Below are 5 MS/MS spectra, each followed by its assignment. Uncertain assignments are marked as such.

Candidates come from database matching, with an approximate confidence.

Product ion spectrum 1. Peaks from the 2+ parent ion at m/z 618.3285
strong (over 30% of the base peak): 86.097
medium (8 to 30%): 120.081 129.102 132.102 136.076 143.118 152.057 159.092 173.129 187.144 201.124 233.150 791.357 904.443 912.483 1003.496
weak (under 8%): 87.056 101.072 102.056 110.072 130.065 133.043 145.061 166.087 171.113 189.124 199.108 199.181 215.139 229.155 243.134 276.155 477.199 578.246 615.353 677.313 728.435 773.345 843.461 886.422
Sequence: TPYTDVNIVTI
Posterior probability: 99%
Error: -1.7 ppm | Intensity explained: 59% | Bonds covered: 7 of 10 | Peptide ends: one end was not made by the enzyme | Order not fixed by the main ion series: T1-P2, Y3-D5
Interpreted peaks: 86.097 -> imm. L/I, 87.056 -> imm. N, 132.102 -> y1, 136.076 -> imm. Y, 171.113 -> a2, 173.129 -> internal VT-CO, 199.108 -> b2, 201.124 -> internal VT, 215.139 -> y2-H2O, 233.150 -> y2, 477.199 -> internal PYTD, 578.246 -> b5, 677.313 -> b6, 773.345 -> b7-H2O, 791.357 -> b7, 886.422 -> b8-H2O, 904.443 -> b8

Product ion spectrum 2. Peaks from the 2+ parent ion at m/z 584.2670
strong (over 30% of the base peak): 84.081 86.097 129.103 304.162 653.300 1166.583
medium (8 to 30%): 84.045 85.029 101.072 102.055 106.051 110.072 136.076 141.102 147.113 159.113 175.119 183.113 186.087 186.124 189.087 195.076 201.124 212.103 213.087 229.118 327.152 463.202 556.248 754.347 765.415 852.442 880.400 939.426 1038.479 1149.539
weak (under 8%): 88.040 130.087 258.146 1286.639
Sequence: LDGQTPHDER
Posterior probability: 90%
Error: -10.4 ppm | Intensity explained: 45% | Bonds covered: 6 of 9 | Order not fixed by the main ion series: L1-D2, G3-Q4, H7-D8
Interpreted peaks: 84.045 -> imm. E-H2O, 86.097 -> imm. L/I, 88.040 -> imm. D, 101.072 -> imm. Q, 102.055 -> imm. E, 110.072 -> imm. H, 175.119 -> y1, 201.124 -> a2, 229.118 -> b2, 258.146 -> a3, 304.162 -> y2, 327.152 -> y5++, 556.248 -> y4, 653.300 -> y5, 754.347 -> y6, 939.426 -> y8

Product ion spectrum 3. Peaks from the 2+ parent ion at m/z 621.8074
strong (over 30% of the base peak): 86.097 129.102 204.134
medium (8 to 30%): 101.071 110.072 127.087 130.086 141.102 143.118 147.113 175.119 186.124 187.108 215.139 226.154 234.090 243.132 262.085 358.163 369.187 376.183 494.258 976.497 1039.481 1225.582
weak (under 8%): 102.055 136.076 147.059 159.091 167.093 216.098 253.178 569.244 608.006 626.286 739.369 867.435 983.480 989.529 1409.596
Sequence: RPDQQ(+0.98)LQGDGK
Posterior probability: 50%
Lower-ranked matches: RPDQ(+0.98)QLQGDGK (prob. 45%)
Interpreted peaks, assuming the first: 86.097 -> imm. L/I, 101.071 -> imm. Q, 129.102 -> y1-H2O, 130.086 -> y1-NH3, 147.113 -> y1, 186.124 -> y2-H2O, 187.108 -> y2-NH3, 204.134 -> y2, 369.187 -> b3, 376.183 -> y4, 626.286 -> b5, 739.369 -> b6, 867.435 -> b7, 1039.481 -> b9

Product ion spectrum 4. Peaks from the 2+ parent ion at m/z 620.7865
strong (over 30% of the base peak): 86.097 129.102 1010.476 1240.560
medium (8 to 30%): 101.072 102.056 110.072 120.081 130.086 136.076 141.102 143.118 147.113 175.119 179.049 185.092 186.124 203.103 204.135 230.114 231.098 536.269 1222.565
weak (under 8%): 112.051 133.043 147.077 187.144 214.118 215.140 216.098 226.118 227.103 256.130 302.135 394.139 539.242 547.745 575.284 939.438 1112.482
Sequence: TEASEALPSEGK, carrying a sodium ion in place of a proton (+21.982 Da) at an undetermined site
Posterior probability: 40%
Interpreted peaks: 86.097 -> imm. L/I, 102.056 -> imm. E, 129.102 -> y1-H2O, 130.086 -> y1-NH3, 147.113 -> y1, 186.124 -> y2-H2O, 203.103 -> a2, 204.135 -> y2, 231.098 -> b2, 302.135 -> b3, 539.242 -> y5, 939.438 -> y9, 1010.476 -> y10, 1240.560 -> prec

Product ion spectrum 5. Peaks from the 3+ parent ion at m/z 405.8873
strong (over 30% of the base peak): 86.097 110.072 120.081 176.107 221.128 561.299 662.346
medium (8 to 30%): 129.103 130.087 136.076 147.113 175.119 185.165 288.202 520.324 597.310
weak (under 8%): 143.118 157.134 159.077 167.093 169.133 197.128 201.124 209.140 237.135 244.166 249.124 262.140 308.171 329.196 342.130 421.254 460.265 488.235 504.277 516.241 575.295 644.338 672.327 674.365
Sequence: (+57.02)-HLLVHAPEDK
Posterior probability: 50%
Lower-ranked matches: H(+57.02)LLVHAPEDK (prob. 20%)
Interpreted peaks, assuming the first: 86.097 -> imm. L/I, 110.072 -> imm. H, 129.103 -> y1-H2O, 130.087 -> y1-NH3, 147.113 -> y1, 167.093 -> a1, 262.140 -> y2, 308.171 -> b2, 329.196 -> b5++, 342.130 -> internal PED, 421.254 -> b3, 488.235 -> y4, 520.324 -> b4

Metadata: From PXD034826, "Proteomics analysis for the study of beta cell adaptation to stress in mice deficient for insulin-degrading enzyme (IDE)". The sample comes from Mus musculus. Cleavage enzyme: trypsin. Acquired on timsTOF. Peaks come from MaxQuant's processed lists, in which most multiply charged fragments are given as 1+.